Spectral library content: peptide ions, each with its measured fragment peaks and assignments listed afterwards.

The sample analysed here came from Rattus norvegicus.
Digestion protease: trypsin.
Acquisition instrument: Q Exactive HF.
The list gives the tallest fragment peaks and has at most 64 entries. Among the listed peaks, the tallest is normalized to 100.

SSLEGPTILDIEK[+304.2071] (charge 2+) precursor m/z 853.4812
110.071:2;
155.081:3 internal GP;
171.113:4 internal PT-CO;
175.071:4 b2;
181.097:8 internal PT-H2O;
199.108:7 internal PT;
201.123:3 internal SL;
215.139:3 internal TI;
230.170:7;
238.119:11 internal GPT-H2O;
243.134:6 internal LE;
256.130:11 internal GPT;
270.145:18 b3-H2O;
288.155:3 b3;
294.181:7 internal PTI-H2O;
300.155:5 internal LEG;
305.214:7 tag ion;
312.192:5 internal PTI;
323.208:5;
323.225:3;
341.218:5;
349.151:10;
351.203:9;
367.162:12;
369.213:4 internal GPTI;
385.172:2 internal EGPT;
388.288:5;
399.188:2 b4-H2O;
417.197:4 b4;
435.223:2;
451.320:41 y1;
452.251:2;
454.302:2;
456.209:4 b5-H2O;
462.235:4;
464.286:3;
474.219:3 b5;
480.245:8;
491.278:3;
498.255:3;
540.303:6 internal PTILD;
548.373:10;
562.352:6 y2-H2O;
579.313:2;
580.362:55 y2;
593.329:3;
597.323:3;
636.300:5;
654.310:8 b7-H2O;
672.320:3 b7;
693.447:45 y3;
739.399:2;
749.383:4;
764.439:2;
767.392:5 b8-H2O;
790.461:4 y4-H2O;
808.473:77 y4;
903.547:4 y5-H2O;
921.557:100 y5;
1034.642:19 y6;
1135.691:7 y7;
1232.743:16 y8;
1289.764:14 y9;
1418.806:3 y10
Confidence in the match: very strong, 99%

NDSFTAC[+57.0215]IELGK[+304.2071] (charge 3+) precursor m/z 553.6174
110.071:25;
116.016:3;
120.081:29 imm F;
136.076:4;
175.119:4;
184.071:4;
197.128:4;
202.082:5 a2;
215.139:7 internal IE-CO;
230.077:13 b2;
230.170:8;
232.075:4 internal AC[+57.0215];
233.180:3;
243.134:4 internal IE;
246.127:7 internal C[+57.0215]I-CO;
274.122:4 internal C[+57.0215]I;
299.098:9 b3-H2O;
305.214:9 tag ion;
317.109:4 b3;
318.145:4;
323.225:7;
333.123:3 internal TAC[+57.0215];
348.256:3;
388.289:5;
389.181:4;
392.246:3;
403.164:4 internal C[+57.0215]IE;
446.167:5 b4-H2O;
451.320:30 y1;
459.267:8;
507.338:4;
508.341:100 y2;
515.351:11;
523.286:3;
547.215:5 b5-H2O;
548.374:5;
564.403:3;
565.224:5 b5;
572.351:7;
588.404:3;
601.225:4;
618.252:6 b6-H2O;
621.425:34 y3;
636.262:5 b6;
652.410:12;
708.366:6;
709.411:4;
722.400:5;
723.446:9;
732.457:7 y4-H2O;
747.432:3;
750.467:16 y4;
761.255:4;
778.282:3 b7-H2O;
779.266:3 b7-NH3;
796.292:5 b7;
824.487:3;
835.518:3;
863.552:3 y5;
1105.732:9;
1201.600:5;
1263.771:7;
1357.721:5;
1505.899:6
Confidence in the match: very strong, 99%

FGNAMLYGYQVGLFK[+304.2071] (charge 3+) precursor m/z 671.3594
110.071:12;
120.081:81 imm F;
136.076:40 imm Y;
143.118:7;
159.092:68;
175.119:5;
187.086:5 b2-H2O;
193.097:7;
199.108:22;
227.103:25;
230.170:12;
274.120:11;
292.130:5;
296.125:9;
302.114:6 b3-NH3;
305.214:12 tag ion;
314.136:8;
319.141:8 b3;
323.225:6;
348.257:5;
349.150:5 internal GYQ;
365.146:24;
383.156:22;
388.288:8;
390.177:4 b4;
392.246:12;
418.298:5;
428.193:5;
451.320:100 y1;
478.231:8;
489.336:7;
505.331:24;
522.357:56;
591.241:5;
598.388:66 y2;
605.394:6;
618.414:7;
626.395:10;
631.411:6;
633.389:63;
634.304:5 b6;
635.441:30;
711.473:9 y3;
752.463:9;
757.434:6;
764.484:12;
768.494:33 y4;
780.457:20;
781.460:30;
828.472:7;
854.387:5 b8;
861.537:41;
867.561:10 y5;
879.525:5;
880.529:11;
930.559:16;
994.553:20;
995.556:58;
999.580:31;
1007.505:7;
1017.591:11;
1225.675:20;
1341.664:9;
2011.144:11
Confidence in the match: very strong, 99%

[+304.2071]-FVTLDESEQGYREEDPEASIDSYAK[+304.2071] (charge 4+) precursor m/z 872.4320
110.071:2;
136.076:12 imm Y;
159.092:2;
173.128:4 internal VT-CO;
199.108:2 internal PE-CO;
201.123:2 internal VT;
223.108:2;
227.103:4 internal PE;
229.118:2 internal LD;
230.170:3;
276.101:4;
298.140:3 internal PEA;
305.215:2 tag ion;
316.150:2 internal SID;
323.225:2;
367.162:3;
385.172:2 internal PEAS;
388.289:1;
451.320:22 y1;
452.283:4 b1;
522.357:38 y2;
551.352:6 b2;
634.389:2 b3-H2O;
652.400:6 b3;
685.421:10 y3;
747.472:2 b4-H2O;
750.306:3;
765.484:6 b4;
772.453:10 y4;
869.469:3 y5-H2O;
878.363:2;
880.510:10 b5;
887.480:16 y5;
1009.553:6 b6;
1078.576:2 b7-H2O;
1096.586:2 b7;
1223.482:2;
1225.627:3 b8;
1410.708:3 b10;
1691.836:5;
1729.871:5 b12;
1804.923:3;
1858.915:4 b13;
1946.863:3;
1959.962:3 a14;
1987.959:14 b14;
2084.971:8 b15-H2O;
2102.985:100 b15;
2200.040:3 b16;
2204.084:2;
2301.085:4 a17;
2311.065:3 b17-H2O;
2329.081:24 b17;
2372.122:3 a18;
2400.118:15 b18;
2451.113:2;
2459.146:5 a19;
2469.140:29 b19-H2O;
2487.154:14 b19;
2615.473:3;
2715.264:4 b21;
2784.285:7 b22-H2O;
2802.298:2 b22;
3489.700:1
Confidence in the match: very strong, 99%

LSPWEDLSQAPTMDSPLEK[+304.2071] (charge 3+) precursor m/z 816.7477
110.071:5;
120.081:6;
136.076:15;
157.097:9 internal SP-CO;
159.092:5 imm W;
171.113:7 internal PT-CO;
181.097:6 internal PT-H2O;
183.149:24 internal PL-CO;
185.092:8 internal SP;
199.108:9 internal PT;
211.144:12 internal PL;
230.170:6;
256.144:9 internal PW-CO;
284.139:15 internal PW;
305.214:6 tag ion;
312.138:4 internal PTM-H2O;
323.225:4;
330.147:4 internal PTM;
340.186:4 internal PLE;
348.155:10;
366.177:4;
388.288:6;
413.182:15 internal PWE;
440.283:16;
445.175:20 internal PTMD;
451.320:53 y1;
514.196:5;
516.213:4;
528.209:28 internal PWED;
532.207:10 internal PTMDS;
562.352:9 y2-H2O;
580.362:64 y2;
613.298:8 b5;
615.241:6;
641.294:10 internal PWEDL;
675.358:7;
675.431:4 y3-H2O;
693.447:33 y3;
710.315:8 b6-H2O;
728.325:11 b6;
788.440:4;
789.496:4;
790.499:100 y4;
838.373:5;
841.408:4 b7;
856.383:7;
877.532:22 y5;
909.410:5;
927.422:12;
975.507:7;
992.559:14 y6;
1014.452:4;
1123.599:7 y7;
1127.536:9 b10;
1145.614:14;
1224.649:4 y8;
1303.688:9 y9-H2O;
1308.679:8;
1321.700:16 y9;
1392.736:4 y10;
1518.814:18;
1666.898:6;
1823.021:14;
1986.092:10
Confidence in the match: very strong, 99%